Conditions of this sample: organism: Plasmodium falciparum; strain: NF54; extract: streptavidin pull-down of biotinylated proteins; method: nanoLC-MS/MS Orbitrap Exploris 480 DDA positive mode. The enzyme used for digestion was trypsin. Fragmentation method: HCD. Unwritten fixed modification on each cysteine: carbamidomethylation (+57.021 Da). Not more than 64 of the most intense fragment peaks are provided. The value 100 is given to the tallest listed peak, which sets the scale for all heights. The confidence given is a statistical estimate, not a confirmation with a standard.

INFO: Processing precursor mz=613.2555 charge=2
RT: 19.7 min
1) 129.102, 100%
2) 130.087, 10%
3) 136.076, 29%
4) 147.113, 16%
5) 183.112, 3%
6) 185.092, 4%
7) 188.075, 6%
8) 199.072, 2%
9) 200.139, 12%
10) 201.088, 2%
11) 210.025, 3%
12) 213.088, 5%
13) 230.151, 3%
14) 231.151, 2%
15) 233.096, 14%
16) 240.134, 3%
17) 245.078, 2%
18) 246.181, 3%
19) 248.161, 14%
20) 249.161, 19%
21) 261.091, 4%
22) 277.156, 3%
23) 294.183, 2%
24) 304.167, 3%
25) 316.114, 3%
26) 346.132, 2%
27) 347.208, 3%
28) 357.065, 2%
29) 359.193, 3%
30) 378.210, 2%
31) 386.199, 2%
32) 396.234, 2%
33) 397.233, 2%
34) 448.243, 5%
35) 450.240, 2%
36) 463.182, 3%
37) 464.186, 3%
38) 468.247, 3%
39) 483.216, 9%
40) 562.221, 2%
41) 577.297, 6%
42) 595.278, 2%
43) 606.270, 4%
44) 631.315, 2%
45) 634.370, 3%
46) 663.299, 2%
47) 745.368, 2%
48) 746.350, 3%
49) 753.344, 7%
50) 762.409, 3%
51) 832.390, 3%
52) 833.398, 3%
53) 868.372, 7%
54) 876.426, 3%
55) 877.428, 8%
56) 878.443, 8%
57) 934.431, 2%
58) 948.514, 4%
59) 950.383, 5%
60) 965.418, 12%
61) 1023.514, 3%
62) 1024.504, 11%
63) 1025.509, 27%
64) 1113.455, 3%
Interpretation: MEPDFSDEQK
Estimated probability: 99%
Modified residues: none
Calculated monoisotopic mass: 1224.4969 Da
Error: -0.3 ppm
Neutral mass: 1224.496 Da
Residues whose order the peaks leave open: M1-E2, S6-Q9
Peak assignments:
y1-H2O 129.102
y1 147.113
a2 233.096
y8 965.418
y1-NH3 130.087
y8 2+ 483.216
y7 868.372
y6 753.344
b2 261.091
y5 606.270
y3-H2O 386.199